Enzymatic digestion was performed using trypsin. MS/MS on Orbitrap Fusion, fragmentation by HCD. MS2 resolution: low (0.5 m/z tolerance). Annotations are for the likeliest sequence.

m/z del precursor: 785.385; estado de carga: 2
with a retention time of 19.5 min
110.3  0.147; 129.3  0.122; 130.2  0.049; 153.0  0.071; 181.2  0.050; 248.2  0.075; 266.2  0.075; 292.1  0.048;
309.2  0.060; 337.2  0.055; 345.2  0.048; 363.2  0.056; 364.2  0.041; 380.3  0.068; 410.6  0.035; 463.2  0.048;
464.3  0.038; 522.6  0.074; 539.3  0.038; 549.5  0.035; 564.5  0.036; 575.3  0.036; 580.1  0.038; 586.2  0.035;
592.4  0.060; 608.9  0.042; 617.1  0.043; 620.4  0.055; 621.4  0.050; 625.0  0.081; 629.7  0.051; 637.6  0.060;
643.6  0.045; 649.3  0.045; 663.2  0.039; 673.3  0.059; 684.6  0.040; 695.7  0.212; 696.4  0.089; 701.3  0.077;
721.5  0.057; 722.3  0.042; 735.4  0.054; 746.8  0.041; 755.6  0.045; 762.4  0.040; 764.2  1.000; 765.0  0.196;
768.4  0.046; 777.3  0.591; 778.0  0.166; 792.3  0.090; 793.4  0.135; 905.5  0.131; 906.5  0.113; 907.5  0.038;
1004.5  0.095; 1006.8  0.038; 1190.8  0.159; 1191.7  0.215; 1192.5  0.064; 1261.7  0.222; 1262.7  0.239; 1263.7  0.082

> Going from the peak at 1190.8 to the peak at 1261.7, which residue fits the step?
Here the gap is 70.9, a match for alanine (A) with its residue mass of 71.0.

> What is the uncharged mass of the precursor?
The expression (m/z − 1.00728) × 2 evaluates to 1568.755 Da.

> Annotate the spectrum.
110.3 → immonium H
153.0 → a1+
181.2 → b1+
292.1 → b2-NH3+
309.2 → b2+
363.2 → b3-NH3+
380.3 → b3+
463.2 → y5+
549.5 → b5-NH3+
575.3 → y6-NH3+
592.4 → y6+
695.7 → y14++
721.5 → y7+
777.3 → precursor-NH3++
792.3 → y8+
905.5 → y9+
1004.5 → y10+
1190.8 → y12+
1261.7 → y13+

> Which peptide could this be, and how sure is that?
[Carbamyl]-HKAGEVIAEEGSSGR
P(correct): 0.90